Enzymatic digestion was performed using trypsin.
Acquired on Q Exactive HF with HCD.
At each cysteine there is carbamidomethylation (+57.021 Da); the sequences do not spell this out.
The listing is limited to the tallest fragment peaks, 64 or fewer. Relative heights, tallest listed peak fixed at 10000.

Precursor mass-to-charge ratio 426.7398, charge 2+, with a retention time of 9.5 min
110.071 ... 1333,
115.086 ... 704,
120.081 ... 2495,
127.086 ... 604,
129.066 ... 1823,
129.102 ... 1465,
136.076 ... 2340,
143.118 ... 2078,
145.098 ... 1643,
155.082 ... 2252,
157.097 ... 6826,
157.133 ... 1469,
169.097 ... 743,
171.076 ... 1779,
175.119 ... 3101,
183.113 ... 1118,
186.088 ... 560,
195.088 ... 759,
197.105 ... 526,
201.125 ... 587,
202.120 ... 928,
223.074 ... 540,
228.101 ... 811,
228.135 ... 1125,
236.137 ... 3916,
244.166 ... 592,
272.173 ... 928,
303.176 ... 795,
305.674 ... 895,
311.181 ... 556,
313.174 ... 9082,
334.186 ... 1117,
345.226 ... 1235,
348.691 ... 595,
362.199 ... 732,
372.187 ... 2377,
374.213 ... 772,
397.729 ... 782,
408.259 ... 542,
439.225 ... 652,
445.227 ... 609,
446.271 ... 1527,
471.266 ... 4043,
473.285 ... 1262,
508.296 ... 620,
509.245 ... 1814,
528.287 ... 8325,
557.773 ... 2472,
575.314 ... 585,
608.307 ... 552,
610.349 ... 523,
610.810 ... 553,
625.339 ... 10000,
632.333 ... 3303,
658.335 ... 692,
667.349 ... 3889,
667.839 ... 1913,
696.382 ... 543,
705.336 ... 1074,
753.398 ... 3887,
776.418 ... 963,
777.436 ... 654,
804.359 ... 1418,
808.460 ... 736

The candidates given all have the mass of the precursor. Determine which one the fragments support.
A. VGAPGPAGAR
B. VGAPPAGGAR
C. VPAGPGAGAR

Answer A: VGAPGPAGAR. Matched b and y ions stand at 13 for A, 10 for B and 5 for C.

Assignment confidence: 99%
Assignments:
| m/z | ion |
|---|---|
| 175.119 | y1 |
| 303.176 | y3 |
| 374.213 | y4 |
| 471.266 | y5 |
| 236.137 | y5++ |
| 528.287 | y6 |
| 625.339 | y7 |
| 313.174 | y7++ |
| 696.382 | y8 |
| 348.691 | y8++ |
| 753.398 | y9 |
| 157.097 | b2 |
| 228.135 | b3 |
| 608.307 | y7-NH3 |
| 129.102 | a2 |
| 127.086 | internal PG-CO |
| 129.066 | internal GA |
| 155.082 | internal PG |
| 169.097 | internal AP |